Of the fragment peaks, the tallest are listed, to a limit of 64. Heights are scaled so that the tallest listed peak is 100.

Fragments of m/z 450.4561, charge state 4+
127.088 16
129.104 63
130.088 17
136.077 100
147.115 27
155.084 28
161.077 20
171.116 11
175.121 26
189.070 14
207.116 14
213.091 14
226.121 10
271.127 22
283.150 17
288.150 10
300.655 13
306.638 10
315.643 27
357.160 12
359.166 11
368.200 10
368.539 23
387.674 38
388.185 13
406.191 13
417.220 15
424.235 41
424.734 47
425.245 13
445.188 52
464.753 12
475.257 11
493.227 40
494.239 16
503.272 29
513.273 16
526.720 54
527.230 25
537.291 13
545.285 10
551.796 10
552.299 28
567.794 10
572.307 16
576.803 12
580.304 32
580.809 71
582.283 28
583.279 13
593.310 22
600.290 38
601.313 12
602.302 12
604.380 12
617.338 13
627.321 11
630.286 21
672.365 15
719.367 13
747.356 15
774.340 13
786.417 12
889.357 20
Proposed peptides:
1) MRPQSFYDGSHSC[Carbamidomethyl]AR [confident]
PTMs: carbamidomethylation on C13 | Precursor error: +15.4 ppm | Matched intensity: 42% | Bonds covered: 11 of 14 | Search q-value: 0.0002 | Protein's organism: Homo sapiens | Precursor neutral mass: 1797.795 Da | Specificity: one end was not made by the enzyme | Order not shown by the fragments: M1-R2, P3-Q4, C13-A14
Peaks accounted for: 136.08 immonium Y; 175.12 y1; 271.13 b2-NH3; 288.15 b2; 300.66 b5++; 306.64 y5-H2O++; 315.64 y5++; 359.17 y6++; 387.67 y7++; 406.19 y3; 445.19 y8++; 493.23 y4; 513.27 b4; 526.72 y9++; 572.31 a5; 582.28 b5-H2O; 583.28 b5-NH3; 600.29 b5; 630.29 y5; 747.36 b6; 774.34 y7; 889.36 y8

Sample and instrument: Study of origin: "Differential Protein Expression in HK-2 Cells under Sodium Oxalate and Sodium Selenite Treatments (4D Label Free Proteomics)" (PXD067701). Taxonomy: Homo sapiens. The sample: strain: HK-2; material: cells. Digestion: trypsin. The measurements used Q Exactive as the mass spectrometer and HCD for fragmentation.